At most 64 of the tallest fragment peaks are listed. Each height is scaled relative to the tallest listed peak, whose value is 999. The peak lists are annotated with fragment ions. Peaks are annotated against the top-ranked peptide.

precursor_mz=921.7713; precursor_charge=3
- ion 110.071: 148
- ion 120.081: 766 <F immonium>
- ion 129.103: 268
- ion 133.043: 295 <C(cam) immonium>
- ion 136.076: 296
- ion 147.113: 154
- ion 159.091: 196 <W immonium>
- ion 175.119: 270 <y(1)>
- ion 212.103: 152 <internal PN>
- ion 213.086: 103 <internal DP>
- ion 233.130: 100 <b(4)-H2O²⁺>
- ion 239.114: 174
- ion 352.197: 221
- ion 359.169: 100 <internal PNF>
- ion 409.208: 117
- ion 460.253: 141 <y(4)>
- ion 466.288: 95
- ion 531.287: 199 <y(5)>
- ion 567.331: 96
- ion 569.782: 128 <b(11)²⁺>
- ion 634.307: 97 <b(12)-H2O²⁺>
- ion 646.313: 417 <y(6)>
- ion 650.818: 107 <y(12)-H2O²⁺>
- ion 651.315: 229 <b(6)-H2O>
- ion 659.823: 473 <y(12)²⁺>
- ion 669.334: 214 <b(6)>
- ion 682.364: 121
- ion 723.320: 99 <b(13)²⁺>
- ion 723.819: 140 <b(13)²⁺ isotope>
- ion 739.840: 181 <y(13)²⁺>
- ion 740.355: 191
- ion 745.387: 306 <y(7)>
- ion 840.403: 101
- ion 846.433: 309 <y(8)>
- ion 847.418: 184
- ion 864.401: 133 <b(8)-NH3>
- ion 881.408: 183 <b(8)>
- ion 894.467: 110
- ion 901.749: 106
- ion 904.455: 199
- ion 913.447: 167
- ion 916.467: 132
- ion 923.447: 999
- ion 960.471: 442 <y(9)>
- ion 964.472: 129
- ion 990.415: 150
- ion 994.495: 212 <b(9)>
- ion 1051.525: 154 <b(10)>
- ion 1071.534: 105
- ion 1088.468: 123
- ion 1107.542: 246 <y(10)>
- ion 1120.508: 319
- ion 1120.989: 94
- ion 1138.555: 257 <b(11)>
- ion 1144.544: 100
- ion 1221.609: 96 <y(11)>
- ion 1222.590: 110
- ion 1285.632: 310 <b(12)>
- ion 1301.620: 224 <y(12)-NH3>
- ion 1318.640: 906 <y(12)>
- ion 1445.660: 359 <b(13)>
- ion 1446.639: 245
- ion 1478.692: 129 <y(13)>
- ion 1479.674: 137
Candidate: KPAWADPDIGSFC[+57.0215]PNFNTVDAAVDR, good, 90%
Monoisotopic mass: 2762.2759 Da
Precursor error: +5.9 ppm
Matched intensity: 62%
Precursor neutral mass: 2762.292 Da

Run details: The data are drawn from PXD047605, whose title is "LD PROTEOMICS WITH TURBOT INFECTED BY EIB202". Origin (species): Scophthalmus maximus. Conditions of this sample: material: liver lipid droplets; time: 48 hours post-injection; treatment: PBS injection (control). Proteolysis was carried out with trypsin. The measurements used Q Exactive HF as the mass spectrometer and HCD for fragmentation.